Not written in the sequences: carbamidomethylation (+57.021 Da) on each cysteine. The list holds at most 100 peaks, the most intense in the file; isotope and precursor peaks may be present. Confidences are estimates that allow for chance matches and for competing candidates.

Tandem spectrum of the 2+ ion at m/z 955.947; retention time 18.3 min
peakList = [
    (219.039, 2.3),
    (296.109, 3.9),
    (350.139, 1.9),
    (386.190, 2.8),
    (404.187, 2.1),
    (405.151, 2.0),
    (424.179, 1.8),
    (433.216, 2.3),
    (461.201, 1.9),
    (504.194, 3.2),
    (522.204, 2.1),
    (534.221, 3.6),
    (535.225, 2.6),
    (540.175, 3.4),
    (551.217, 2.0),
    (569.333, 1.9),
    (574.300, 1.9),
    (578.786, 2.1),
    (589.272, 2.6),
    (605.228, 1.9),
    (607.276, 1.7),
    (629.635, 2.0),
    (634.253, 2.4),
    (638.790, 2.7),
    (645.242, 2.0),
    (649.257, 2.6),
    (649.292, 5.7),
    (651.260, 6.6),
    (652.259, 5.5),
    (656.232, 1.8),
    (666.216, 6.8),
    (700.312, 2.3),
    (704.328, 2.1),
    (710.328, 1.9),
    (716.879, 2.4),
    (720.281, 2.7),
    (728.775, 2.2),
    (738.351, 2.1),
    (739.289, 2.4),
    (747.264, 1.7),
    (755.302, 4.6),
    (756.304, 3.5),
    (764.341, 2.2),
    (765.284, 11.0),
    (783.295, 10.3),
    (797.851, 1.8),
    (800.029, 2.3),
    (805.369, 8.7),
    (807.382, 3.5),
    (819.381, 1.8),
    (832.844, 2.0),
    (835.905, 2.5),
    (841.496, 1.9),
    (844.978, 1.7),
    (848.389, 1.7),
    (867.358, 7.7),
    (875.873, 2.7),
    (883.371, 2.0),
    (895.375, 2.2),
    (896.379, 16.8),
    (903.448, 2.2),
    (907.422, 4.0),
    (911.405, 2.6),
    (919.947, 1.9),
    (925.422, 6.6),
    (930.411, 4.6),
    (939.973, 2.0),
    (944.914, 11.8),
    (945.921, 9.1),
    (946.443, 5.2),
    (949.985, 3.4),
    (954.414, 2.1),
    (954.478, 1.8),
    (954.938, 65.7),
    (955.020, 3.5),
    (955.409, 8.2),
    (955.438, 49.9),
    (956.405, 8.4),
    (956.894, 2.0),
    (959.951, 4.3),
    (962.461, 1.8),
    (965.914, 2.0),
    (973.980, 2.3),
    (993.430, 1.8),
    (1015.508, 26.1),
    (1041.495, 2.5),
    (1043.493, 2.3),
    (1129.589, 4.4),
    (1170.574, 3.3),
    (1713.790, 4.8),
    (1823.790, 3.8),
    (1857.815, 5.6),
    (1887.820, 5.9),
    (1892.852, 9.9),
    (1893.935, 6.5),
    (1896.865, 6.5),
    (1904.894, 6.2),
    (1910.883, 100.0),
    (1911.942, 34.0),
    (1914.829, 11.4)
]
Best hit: CYTDGSVLPIGVDTSGGGR
Confidence: high, 90%
Lower-ranked matches: none
Elemental formula: C79H127N23O30S
Calculated monoisotopic mass: 1909.8840 Da
Peaks accounted for:
296.109	a2
433.216	y5
540.175	b4
649.292	y7
666.216	b6-H2O
755.302	a7
756.304	a7 13C
765.284	b7-H2O
783.295	b7
805.369	y9
896.379	b8
993.430	b9
1015.508	y11
1910.883	prec

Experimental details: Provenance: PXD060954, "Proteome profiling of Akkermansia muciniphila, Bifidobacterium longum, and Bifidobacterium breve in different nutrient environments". Sampled organism(s): Akkermansia muciniphila ATCC BAA-835. Cell pellets lysed in 8 M urea, reduced, FASP alkylation and trypsin digestion, C18 ZipTip desalting; nanoElute C18 (25 cm Aurora) separation on a timsTOF Pro in positive DDA-PASEF mode; spectral counting (NSAF) quantification. The sample: strain: ATCC BAA-835; treatment: monoculture; medium: BHI base medium; material: cell pellet; time: 24 h. The proteins underwent trypsin digestion. MS instrument: timsTOF Pro.